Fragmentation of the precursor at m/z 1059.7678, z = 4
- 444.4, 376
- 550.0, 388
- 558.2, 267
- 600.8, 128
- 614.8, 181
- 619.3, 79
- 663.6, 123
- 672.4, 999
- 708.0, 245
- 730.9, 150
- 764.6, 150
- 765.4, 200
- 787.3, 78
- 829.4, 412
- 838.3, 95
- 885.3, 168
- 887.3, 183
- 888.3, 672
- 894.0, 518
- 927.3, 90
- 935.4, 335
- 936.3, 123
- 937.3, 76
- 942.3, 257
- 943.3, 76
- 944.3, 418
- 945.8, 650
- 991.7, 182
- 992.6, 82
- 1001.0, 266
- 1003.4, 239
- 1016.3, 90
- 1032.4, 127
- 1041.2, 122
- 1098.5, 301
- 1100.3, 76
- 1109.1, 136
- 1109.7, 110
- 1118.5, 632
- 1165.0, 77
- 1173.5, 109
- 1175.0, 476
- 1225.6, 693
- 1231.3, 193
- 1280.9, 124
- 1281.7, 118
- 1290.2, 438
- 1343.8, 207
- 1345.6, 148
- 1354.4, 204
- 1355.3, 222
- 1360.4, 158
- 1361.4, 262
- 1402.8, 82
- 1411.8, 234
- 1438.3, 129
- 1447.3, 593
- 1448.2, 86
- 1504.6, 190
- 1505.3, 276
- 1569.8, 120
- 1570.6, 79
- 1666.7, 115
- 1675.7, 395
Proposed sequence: [TMT6plex]-NK[TMT6plex]ADNNIDANEETLETDDTTIC[Carbamidomethyl]SDRPPENEK[TMT6plex]
Probability correct: 98%
Elemental formula: C165[13C]12H286N45[15N]3O69S
Calculated monoisotopic mass: 4235.0381 Da
Error: +1.0 ppm
Share of listed intensity explained: 71%
Protein's organism: Homo sapiens
Residues whose order the peaks leave open: N1-D4, E15-D17, C22-D24, P26-E28, N29-K31
Marked peaks:
- 444.4, 376 <b4 2+>
- 550.0, 388 <y7 2+>
- 558.2, 267 <b6 2+>
- 600.8, 128 <?>
- 614.8, 181 <b7 2+>
- 619.3, 79 <y3>
- 663.6, 123 <?>
- 672.4, 999 <b8 2+>
- 708.0, 245 <b9 2+>
- 730.9, 150 <y10 2+>
- 764.6, 150 <?>
- 765.4, 200 <b10 2+>
- 787.3, 78 <y11 2+>
- 829.4, 412 <b11 2+>
- 838.3, 95 <?>
- 885.3, 168 <?>
- 887.3, 183 <?>
- 888.3, 672 <?>
- 894.0, 518 <b12 2+>
- 927.3, 90 <?>
- 935.4, 335 <?>
- 936.3, 123 <?>
- 937.3, 76 <?>
- 942.3, 257 <y6>
- 943.3, 76 <y6 iso1>
- 944.3, 418 <b13 2+>
- 945.8, 650 <y14 2+>
- 991.7, 182 <?>
- 992.6, 82 <?>
- 1001.0, 266 <b14 2+>
- 1003.4, 239 <y15 2+ or y24 3+>
- 1016.3, 90 <?>
- 1032.4, 127 <?>
- 1041.2, 122 <y25 3+>
- 1098.5, 301 <y7>
- 1100.3, 76 <?>
- 1109.1, 136 <?>
- 1109.7, 110 <y17-H2O 2+>
- 1118.5, 632 <y17 2+>
- 1165.0, 77 <?>
- 1173.5, 109 <b17 2+ or y29-H2O 3+>
- 1175.0, 476 <y18 2+>
- 1225.6, 693 <y19 2+>
- 1231.3, 193 <b18 2+>
- 1280.9, 124 <?>
- 1281.7, 118 <?>
- 1290.2, 438 <y20 2+>
- 1343.8, 207 <b8>
- 1345.6, 148 <y21-H2O 2+>
- 1354.4, 204 <?>
- 1355.3, 222 <?>
- 1360.4, 158 <?>
- 1361.4, 262 <?>
- 1402.8, 82 <y22-H2O 2+>
- 1411.8, 234 <y22 2+>
- 1438.3, 129 <y23-H2O 2+>
- 1447.3, 593 <y23 2+>
- 1448.2, 86 <?>
- 1504.6, 190 <y24 2+>
- 1505.3, 276 <?>
- 1569.8, 120 <b24 2+>
- 1570.6, 79 <?>
- 1666.7, 115 <?>
- 1675.7, 395 <y27 2+>

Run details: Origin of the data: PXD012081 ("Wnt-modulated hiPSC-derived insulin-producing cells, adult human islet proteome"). Sample from Homo sapiens. Recorded for this sample: run type: fraction series; material: hiPSC-derived pancreatic endocrine cells and adult pancreatic islets (mixed in TMT pool); extract: basic pH reversed-phase peptide fraction. Digestion of the proteins employed trypsin. Mass spectrometer Orbitrap Fusion, fragmentation CID. Fragment masses are of low resolution, good to about 0.5 m/z.